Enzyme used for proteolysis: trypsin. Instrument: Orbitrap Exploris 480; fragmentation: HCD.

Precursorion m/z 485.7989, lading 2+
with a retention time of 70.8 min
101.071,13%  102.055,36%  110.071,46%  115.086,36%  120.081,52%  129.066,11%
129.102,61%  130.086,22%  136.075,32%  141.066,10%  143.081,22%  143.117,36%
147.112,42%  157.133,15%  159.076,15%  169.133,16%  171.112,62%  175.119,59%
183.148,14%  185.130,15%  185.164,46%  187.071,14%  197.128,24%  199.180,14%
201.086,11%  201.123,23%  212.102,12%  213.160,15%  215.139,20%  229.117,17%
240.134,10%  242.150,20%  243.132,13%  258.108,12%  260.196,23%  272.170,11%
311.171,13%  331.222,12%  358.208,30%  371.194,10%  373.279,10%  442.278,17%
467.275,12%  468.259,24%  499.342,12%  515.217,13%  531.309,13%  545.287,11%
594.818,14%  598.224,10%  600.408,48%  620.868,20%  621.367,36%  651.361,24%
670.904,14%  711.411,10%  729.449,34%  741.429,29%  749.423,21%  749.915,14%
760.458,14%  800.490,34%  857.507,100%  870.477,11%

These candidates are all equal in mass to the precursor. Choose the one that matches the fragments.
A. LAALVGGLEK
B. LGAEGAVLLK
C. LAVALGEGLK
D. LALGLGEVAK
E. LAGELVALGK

B. Per candidate, the matched b and y ions number 3 for A, 10 for B, 5 for C, 3 for D and 7 for E.

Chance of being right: 99%
Ion assignments: Imm-E 102.055; y1-H2O 129.102; y1-NH3 130.086; a2 143.117; y1 147.112; b2 171.112; b3 242.150; internal-GAE 258.108; y2 260.196; b4 371.194; y3 373.279; y6 600.408; y7 729.449; y8 800.490; y9 857.507